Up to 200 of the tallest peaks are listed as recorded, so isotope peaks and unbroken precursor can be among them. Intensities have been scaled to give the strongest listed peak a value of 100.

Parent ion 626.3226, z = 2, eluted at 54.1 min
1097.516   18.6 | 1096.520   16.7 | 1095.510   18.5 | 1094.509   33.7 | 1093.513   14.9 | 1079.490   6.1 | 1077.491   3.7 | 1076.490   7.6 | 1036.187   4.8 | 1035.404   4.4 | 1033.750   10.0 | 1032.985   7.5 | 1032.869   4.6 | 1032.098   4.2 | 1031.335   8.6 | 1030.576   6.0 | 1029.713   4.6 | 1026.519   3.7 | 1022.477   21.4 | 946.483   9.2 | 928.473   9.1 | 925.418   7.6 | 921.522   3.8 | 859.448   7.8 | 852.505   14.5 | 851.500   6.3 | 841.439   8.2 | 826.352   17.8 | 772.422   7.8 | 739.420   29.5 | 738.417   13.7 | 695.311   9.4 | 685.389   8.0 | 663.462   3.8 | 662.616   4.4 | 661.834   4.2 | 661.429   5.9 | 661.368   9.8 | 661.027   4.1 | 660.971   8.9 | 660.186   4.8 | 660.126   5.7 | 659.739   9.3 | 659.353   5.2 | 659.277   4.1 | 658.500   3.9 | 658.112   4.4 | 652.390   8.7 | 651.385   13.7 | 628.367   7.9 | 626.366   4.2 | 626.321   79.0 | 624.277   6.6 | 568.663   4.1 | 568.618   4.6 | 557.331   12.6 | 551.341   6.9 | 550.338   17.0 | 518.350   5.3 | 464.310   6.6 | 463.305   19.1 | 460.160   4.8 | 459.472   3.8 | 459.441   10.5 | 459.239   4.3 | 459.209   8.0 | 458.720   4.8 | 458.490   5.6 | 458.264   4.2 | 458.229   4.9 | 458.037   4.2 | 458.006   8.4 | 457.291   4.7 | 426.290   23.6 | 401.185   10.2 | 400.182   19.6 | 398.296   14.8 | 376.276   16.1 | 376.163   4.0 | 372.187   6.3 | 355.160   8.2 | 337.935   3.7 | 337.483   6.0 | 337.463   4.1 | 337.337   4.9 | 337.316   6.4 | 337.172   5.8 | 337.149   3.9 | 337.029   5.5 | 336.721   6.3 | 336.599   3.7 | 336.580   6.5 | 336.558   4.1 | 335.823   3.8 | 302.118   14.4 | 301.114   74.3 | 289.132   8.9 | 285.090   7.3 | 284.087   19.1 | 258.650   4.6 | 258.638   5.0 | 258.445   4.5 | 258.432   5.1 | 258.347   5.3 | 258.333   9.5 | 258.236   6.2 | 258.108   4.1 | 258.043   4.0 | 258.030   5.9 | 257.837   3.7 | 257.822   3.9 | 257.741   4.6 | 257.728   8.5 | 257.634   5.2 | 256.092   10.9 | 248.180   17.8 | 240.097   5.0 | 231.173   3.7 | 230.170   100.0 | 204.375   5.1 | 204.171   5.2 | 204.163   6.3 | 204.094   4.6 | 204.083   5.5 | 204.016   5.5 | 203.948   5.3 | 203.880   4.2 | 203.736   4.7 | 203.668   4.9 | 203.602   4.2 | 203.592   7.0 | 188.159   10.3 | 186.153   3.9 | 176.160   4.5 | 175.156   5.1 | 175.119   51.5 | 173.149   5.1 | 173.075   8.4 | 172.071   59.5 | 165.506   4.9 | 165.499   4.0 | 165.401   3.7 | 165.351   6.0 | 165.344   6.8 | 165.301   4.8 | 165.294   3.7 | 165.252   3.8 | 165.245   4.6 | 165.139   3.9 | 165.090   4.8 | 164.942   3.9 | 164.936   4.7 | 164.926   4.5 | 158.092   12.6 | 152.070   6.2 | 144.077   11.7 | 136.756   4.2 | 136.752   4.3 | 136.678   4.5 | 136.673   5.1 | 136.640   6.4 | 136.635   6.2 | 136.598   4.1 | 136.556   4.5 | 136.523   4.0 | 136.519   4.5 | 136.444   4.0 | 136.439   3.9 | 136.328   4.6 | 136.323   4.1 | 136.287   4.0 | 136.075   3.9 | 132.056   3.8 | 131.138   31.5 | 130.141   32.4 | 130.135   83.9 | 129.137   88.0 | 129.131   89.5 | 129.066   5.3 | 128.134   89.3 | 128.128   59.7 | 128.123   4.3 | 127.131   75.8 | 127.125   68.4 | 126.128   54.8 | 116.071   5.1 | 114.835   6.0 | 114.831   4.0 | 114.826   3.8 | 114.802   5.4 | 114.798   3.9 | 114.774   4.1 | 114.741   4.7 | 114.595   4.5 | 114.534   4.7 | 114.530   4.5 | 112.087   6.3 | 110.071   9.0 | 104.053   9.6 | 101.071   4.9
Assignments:
230.170 tag ion
129.131 reporter ion
128.134 reporter ion
129.137 reporter ion
130.135 reporter ion
626.321 precursor++
127.131 reporter ion
127.125 reporter ion
128.128 reporter ion
126.128 reporter ion
175.119 y1+
130.141 reporter ion
131.138 reporter ion
426.290 b2+
826.352 y8+
398.296 a2+
158.092 y1-NH3+
557.331 b3+
104.053 immonium M
695.311 y7+
946.483 b8+
928.473 b8-H2O+
289.132 y2-NH3+
841.439 b7-H2O+
685.389 b5+
628.367 b4+
772.422 b6+
859.448 b7+
925.418 y9+
624.277 y6+
112.087 immonium R-NH3
128.123 reporter ion
376.163 y3-NH3+
231.173 tag ion isotope
Peptide call: (+229.16)-PVMAGSSSMR
Probability correct: 0.99
Modified residues: a TMT 6/10/11-plex tag on the N-terminus
Protein: von Willebrand factor A domain-containing protein 5A (Vwa5a, Q99KC8)
Location: 611-620
Organism: Mus musculus
Measured neutral mass: 1250.631 Da

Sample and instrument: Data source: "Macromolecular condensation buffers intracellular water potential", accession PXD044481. The sample under study is from Mus musculus. Primary mouse lung fibroblasts were adapted for two weeks to different temperatures and medium osmolarities to study proteome and phosphoproteome adaptation to changes in water potential. Ten samples (five conditions in duplicate) were TMT-labelled, pooled and fractionated. Protein digestion was performed with trypsin. Precursors were fragmented using HCD; instrument: Q Exactive.